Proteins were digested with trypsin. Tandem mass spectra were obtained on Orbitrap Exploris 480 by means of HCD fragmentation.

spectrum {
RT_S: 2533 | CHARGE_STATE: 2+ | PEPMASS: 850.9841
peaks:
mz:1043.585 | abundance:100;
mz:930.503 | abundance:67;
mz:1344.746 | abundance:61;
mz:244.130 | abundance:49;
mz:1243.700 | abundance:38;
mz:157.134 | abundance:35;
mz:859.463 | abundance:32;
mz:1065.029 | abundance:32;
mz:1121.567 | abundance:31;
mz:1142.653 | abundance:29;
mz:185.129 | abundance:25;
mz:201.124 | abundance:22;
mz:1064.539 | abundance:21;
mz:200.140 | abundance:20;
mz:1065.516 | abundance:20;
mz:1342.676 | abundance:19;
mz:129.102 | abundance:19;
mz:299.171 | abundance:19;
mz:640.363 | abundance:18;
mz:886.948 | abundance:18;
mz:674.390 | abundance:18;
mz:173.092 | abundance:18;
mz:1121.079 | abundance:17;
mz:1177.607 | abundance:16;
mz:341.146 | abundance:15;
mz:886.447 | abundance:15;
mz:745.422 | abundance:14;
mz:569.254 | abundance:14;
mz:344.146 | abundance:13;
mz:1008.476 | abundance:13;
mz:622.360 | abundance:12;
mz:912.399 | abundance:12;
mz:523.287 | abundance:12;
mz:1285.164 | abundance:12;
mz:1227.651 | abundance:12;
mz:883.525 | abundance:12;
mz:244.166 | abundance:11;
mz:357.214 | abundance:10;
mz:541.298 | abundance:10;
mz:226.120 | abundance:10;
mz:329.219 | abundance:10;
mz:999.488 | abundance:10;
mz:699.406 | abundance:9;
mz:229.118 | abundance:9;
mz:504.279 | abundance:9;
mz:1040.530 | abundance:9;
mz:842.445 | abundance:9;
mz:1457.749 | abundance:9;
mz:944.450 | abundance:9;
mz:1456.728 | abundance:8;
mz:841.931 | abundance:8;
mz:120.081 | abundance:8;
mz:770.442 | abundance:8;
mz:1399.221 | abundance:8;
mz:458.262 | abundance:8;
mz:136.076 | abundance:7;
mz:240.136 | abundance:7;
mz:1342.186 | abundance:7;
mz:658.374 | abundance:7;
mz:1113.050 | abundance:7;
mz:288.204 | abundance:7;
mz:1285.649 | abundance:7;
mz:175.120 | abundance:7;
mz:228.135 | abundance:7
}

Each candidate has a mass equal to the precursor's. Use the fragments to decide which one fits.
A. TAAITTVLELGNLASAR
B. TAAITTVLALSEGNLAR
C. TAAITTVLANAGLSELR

The answer is C. b and y ion matches: 12 for A, 13 for B and 17 for C.

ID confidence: 99%
Assigned peaks:
- AI-CO internal, 157.134
- b2+, 173.092
- y1+, 175.120
- AI internal, 185.129
- TV internal, 201.124
- b3-H2O+, 226.120
- b3+, 244.130
- y2+, 288.204
- LAN internal, 299.171
- a4+, 329.219
- b4+, 357.214
- b5+, 458.262
- y4+, 504.279
- b6-H2O+, 541.298
- y12++, 622.360
- b7-H2O+, 640.363
- b7+, 658.374
- y6+, 674.390
- y7+, 745.422
- y8-NH3+, 842.445
- y8+, 859.463
- y9+, 930.503
- y10+, 1043.585
- y11+, 1142.653
- y12+, 1243.700
- y13+, 1344.746